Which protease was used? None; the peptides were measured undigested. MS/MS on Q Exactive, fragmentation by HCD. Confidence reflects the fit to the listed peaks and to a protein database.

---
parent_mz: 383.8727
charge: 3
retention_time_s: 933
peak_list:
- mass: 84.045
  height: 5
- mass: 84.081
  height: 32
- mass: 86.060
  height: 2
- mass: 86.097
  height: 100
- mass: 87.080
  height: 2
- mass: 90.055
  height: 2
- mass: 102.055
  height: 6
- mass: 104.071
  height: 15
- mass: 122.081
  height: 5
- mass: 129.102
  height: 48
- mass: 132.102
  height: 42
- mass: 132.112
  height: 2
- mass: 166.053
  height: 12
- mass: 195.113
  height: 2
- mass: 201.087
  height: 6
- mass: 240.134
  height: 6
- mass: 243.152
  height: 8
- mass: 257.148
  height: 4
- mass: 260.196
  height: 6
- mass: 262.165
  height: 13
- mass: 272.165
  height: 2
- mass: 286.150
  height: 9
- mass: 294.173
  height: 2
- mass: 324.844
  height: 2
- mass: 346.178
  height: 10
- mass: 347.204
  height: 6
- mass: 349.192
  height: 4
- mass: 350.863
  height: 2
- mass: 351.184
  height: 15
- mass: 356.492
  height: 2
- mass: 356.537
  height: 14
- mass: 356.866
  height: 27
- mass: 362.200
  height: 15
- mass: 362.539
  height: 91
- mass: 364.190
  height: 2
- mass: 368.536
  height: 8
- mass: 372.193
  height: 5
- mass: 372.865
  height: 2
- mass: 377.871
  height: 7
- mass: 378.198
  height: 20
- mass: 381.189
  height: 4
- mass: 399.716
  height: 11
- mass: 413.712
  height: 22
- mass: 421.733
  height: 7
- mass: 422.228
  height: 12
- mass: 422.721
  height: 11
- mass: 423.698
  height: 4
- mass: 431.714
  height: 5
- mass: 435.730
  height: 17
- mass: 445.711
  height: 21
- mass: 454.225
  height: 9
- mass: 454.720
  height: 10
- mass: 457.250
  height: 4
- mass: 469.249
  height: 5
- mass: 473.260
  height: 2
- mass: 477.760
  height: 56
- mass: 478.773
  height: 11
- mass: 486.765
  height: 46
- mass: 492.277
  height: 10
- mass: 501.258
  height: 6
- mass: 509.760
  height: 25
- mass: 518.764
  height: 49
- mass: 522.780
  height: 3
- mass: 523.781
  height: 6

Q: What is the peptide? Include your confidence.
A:
- REARM(+15.99)TEKL (98%)

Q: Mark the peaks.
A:
  84.045 immonium E-18
  84.081 immonium K-17
  86.097 immonium L/I
  102.055 immonium E
  132.102 y1
  257.148 b4^2+
  260.196 y2
  286.150 b2
  362.539 parent-64^3+
  377.871 parent-18^3+
  378.198 parent-17^3+
  381.189 b6^2+
  445.711 b7^2+
  473.260 y4-17
  509.760 b8^2+

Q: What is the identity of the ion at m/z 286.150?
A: m/z 286.150, ion b2, the first 2 residues (RE), charge 1+.